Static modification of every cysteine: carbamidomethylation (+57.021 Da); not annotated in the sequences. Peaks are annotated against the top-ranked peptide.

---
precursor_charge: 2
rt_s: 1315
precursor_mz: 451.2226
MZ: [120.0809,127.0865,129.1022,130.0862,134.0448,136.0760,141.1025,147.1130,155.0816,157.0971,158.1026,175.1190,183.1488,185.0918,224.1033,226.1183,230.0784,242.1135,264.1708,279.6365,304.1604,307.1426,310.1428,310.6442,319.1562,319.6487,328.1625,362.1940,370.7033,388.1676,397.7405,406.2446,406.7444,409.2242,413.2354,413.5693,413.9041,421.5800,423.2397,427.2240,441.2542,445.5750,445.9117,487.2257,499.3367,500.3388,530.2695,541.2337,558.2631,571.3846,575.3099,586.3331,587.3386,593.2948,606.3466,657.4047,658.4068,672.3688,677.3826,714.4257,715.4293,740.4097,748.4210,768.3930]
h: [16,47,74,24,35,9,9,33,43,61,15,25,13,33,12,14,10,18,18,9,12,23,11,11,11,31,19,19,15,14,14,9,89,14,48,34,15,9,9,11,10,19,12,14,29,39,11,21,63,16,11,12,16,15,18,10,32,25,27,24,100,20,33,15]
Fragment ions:
* 134.0448 = y1 +D
* 672.3688 = y6
* 230.0784 = b2 +DN
* 487.2257 = b4 +TR
* 558.2631 = b5 +A
* 279.6365 = b5 2+
* 328.1625 = b6 2+ +P
* 768.3930 = b7 +I
* 541.2337 = b5-NH3
* 319.1562 = b6-H2O 2+
* 319.6487 = b6-NH3 2+
* 530.2695 = a5
* 740.4097 = a7
Peptide call: DNTRAPID, 95%
PTMs: none
Calculated mass: 900.4301 Da
Precursor mass error: +0.6 ppm
Intensity explained: 19%
Backbone bonds with an ion: 5 of 7
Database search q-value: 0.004
Precursor neutral mass: 900.431 Da
Residues whose order the peaks leave open: D1-N2, T3-R4

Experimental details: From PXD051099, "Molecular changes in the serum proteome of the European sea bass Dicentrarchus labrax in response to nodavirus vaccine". The sample was sourced from Dicentrarchus labrax. Peptides were produced with trypsin as the protease. Measurements were performed with Orbitrap Exploris 480 as the instrument.